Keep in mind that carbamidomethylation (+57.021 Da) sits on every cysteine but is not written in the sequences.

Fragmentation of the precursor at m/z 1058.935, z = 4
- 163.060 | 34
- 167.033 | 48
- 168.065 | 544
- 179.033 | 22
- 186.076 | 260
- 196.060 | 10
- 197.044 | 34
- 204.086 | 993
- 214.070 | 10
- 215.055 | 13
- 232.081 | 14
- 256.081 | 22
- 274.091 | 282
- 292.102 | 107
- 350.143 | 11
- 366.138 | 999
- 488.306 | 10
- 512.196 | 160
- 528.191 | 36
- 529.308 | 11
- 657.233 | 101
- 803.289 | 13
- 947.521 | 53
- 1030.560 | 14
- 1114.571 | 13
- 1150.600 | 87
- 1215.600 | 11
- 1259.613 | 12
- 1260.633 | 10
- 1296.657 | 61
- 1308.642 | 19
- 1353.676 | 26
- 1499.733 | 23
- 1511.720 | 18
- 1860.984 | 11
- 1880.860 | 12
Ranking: unidentified

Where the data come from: The protease here was trypsin. Peptide fragmentation: HCD.